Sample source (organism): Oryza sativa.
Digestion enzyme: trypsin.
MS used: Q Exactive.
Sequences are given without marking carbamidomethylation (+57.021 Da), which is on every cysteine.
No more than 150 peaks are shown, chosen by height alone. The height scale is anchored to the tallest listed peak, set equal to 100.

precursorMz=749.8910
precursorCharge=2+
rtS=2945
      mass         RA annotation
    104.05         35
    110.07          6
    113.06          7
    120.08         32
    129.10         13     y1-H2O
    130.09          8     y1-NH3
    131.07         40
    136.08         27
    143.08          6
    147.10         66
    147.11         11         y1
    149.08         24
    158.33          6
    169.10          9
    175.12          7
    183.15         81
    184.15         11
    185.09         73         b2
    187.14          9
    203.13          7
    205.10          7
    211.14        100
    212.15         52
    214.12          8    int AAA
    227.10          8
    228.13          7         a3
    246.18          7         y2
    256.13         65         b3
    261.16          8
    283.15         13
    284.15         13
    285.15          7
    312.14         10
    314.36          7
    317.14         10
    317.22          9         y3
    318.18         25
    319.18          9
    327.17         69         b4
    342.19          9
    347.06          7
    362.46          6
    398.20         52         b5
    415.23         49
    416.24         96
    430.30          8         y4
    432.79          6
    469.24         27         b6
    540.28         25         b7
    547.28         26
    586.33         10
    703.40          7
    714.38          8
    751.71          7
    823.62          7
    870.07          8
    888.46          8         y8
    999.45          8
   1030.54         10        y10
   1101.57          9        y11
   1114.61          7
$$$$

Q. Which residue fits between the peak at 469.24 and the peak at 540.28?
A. The spacing of 71.04 matches alanine (A), whose residue mass is 71.04.

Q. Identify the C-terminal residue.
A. The residue is lysine (K).

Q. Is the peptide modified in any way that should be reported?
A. Yes. To be listed: acetylation on the N-terminus.

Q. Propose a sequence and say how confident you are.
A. [Acetyl]-AAAAAAAAAEEEIAVK
Estimated confidence: confident, 99%
Alternative assignments: none

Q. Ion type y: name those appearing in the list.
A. y1, y2, y3, y4, y8, y10 and y11.

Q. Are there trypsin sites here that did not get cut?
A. There are none.

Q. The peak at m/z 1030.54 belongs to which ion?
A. Assignment for m/z 1030.54: y10, i.e. the last 10 residues (AAAEEEIAVK), charge 1+.